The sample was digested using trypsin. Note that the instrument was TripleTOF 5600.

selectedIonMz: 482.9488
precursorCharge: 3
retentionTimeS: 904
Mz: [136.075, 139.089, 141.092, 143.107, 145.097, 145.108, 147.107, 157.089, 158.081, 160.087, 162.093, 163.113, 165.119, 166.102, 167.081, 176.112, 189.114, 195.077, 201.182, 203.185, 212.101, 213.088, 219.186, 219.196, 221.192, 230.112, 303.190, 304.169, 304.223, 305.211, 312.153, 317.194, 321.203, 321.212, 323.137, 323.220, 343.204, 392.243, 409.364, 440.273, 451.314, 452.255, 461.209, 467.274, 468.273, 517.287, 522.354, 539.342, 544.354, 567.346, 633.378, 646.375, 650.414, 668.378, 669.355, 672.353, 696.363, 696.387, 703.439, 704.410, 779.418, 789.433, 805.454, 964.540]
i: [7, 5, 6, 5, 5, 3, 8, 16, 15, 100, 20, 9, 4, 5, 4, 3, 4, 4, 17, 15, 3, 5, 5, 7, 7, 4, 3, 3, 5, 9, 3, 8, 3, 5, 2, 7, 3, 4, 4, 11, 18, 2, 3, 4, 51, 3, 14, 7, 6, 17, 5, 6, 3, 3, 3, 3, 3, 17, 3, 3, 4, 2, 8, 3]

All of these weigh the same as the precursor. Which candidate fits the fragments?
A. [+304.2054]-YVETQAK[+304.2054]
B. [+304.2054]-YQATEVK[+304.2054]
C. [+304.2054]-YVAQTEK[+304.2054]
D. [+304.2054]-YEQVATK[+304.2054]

Answer: A
Count of matched b and y ions: 6 for A, 2 for B, 3 for C and 2 for D.

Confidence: 0.99
Ion assignments: Imm-Y = 136.08, intact tag = 305.21, y(3)-NH3^2 = 317.19, a(1) = 440.27, y(1) = 451.31, b(1) = 468.27, y(2) = 522.35, a(2) = 539.34, b(2) = 567.35, y(3)-NH3 = 633.38, y(3) = 650.41, b(3) = 696.39, b(4)-H2O = 779.42